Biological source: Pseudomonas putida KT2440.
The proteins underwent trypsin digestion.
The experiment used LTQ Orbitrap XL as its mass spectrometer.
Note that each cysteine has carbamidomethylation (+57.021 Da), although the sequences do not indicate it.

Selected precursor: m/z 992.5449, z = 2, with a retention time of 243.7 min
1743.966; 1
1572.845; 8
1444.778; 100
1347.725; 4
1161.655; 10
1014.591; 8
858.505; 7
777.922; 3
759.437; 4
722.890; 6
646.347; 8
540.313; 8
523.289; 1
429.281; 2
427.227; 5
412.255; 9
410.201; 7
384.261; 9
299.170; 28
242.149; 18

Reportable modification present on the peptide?
None.

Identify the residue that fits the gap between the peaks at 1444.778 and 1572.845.
The gap amounts to 128.067; the matching residue is glutamine (Q) at residue mass 128.059.

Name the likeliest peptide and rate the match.
LQGLQPGEFGVVIGELTAR
Reliability: 99%

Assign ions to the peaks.
y6	646.35
y7	759.44
y8	858.51
y10	1014.59
y11	1161.66
y13	1347.73
y14	1444.78
y14²⁺	722.89
y15	1572.85
b2	242.15
b3	299.17
b4	412.26
b5	540.31
y15-H2O²⁺	777.92
b5-NH3	523.29
a4	384.26
internal QGLQ	427.23

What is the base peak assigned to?
Ion y14 is the peak at m/z 1444.778: the last 14 residues (PGEFGVVIGELTAR), charge 1+.

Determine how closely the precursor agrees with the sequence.
Expected m/z 992.5467; deviation -1.9 ppm.

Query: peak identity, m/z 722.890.
The annotation at m/z 722.890 is y14²⁺, which stands for the last 14 residues (PGEFGVVIGELTAR), charge 2+.